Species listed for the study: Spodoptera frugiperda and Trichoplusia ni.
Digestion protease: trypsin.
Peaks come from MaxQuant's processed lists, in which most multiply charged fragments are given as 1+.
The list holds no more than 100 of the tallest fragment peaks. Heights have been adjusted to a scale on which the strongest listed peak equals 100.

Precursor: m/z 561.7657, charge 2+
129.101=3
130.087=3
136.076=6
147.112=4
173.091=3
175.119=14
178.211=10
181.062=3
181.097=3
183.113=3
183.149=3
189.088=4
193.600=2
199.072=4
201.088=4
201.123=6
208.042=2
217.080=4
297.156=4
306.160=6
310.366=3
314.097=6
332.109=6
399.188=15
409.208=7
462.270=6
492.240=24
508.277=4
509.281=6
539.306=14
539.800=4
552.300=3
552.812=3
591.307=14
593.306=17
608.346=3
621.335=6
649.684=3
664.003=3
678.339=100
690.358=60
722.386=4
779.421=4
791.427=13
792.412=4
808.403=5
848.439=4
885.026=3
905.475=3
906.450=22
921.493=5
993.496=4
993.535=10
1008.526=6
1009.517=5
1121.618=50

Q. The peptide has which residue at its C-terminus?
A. Arginine [R].

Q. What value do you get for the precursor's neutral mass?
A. By the relation M = (m/z − 1.00728) × 2, M is 1121.517 Da.

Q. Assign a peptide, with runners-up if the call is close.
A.
#1 ESDISVWMR (confidence 0.99)

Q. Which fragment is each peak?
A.
175.12 → y(1)
306.16 → y(2)
492.24 → y(3)
591.31 → y(4)
678.34 → y(5)
791.43 → y(6)
906.45 → y(7)
217.08 → b(2)
332.11 → b(3)
199.07 → b(2)-H2O
314.10 → b(3)-H2O
189.09 → a(2)
183.11 → internal IS-H2O
201.12 → internal IS

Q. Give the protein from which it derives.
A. UDP-N-acetylglucosamine transporter (LOC118263313, A0A9R0F3K8, Spodoptera frugiperda), residues 253 to 261 (not unique: other genes encoding it, 2).

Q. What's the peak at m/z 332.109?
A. That peak, m/z 332.109, is b(3): the first 3 residues (ESD), charge 1+.

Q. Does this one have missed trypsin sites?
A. No site was missed.